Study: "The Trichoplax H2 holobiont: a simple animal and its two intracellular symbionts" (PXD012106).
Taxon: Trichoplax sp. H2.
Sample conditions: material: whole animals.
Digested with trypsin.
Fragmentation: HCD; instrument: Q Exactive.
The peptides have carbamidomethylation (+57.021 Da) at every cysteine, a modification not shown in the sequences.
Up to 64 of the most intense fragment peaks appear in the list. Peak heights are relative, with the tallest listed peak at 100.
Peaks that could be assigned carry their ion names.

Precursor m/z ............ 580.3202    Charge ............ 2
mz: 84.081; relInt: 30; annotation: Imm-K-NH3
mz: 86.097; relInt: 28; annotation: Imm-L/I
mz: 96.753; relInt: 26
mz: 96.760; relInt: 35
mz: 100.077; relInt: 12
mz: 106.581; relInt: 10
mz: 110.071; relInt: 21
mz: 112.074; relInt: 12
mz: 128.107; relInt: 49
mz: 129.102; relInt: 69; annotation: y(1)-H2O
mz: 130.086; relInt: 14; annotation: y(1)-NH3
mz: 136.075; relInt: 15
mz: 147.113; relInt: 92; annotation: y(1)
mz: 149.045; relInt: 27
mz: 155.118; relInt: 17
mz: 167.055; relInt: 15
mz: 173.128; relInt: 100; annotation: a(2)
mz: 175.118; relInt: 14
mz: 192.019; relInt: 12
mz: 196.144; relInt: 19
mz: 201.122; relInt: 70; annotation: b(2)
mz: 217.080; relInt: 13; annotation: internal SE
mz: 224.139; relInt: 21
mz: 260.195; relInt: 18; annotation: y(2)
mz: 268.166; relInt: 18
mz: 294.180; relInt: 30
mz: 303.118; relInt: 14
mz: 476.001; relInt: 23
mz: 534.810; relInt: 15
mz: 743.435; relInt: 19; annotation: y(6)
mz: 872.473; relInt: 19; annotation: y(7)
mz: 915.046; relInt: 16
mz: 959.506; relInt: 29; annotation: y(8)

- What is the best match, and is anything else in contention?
  VTSENQQILK (confidence 99%)